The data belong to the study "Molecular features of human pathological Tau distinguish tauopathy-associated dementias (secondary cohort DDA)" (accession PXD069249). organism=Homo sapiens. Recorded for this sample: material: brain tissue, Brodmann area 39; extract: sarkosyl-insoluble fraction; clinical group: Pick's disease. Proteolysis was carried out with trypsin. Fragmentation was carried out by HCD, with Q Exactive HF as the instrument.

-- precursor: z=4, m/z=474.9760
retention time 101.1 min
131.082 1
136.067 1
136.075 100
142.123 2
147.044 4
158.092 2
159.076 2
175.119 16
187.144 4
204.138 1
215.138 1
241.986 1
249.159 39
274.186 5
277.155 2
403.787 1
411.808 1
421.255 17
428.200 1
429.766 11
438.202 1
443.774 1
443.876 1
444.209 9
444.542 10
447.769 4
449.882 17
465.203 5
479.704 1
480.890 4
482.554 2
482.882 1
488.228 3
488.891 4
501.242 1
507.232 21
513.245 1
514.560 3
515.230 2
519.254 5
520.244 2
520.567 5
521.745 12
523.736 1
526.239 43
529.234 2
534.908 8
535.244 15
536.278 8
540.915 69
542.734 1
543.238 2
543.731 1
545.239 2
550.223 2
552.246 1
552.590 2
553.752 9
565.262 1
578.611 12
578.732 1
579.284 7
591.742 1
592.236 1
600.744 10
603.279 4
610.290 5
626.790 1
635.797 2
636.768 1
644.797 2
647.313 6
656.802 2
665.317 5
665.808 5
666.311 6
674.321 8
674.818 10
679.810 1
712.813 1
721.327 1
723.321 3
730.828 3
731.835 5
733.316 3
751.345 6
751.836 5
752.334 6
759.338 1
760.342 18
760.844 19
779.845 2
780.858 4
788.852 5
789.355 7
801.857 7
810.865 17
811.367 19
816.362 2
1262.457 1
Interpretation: YITGDQLGALYQDFVR, carrying a calcium ion in place of two protons (+37.947 Da) at an undetermined site
Estimated confidence: 90%
Not ruled out: nothing close
Protein match: Gamma-enolase (ENO2, P09104); Observed mass: 1895.875 Da
Marked peaks: 136.08 (immonium Y), 158.09 (y1-NH3), 175.12 (y1), 249.16 (a2), 274.19 (y2), 277.16 (b2), 421.26 (y3), 545.24 (y9-NH3++), 553.75 (y9++), 610.29 (y10++), 665.32 (y11-H2O++), 665.81 (y11-NH3++), 666.31 (y11-NH3++ isotope), 674.32 (y11++), 674.82 (y11++ isotope), 723.32 (y12-NH3++), 731.84 (y12++), 751.35 (y13-H2O++), 751.84 (y13-NH3++), 752.33 (y13-NH3++ isotope), 760.34 (y13++), 760.84 (y13++ isotope), 801.86 (y14-H2O++), 810.87 (y14++), 811.37 (y14++ isotope)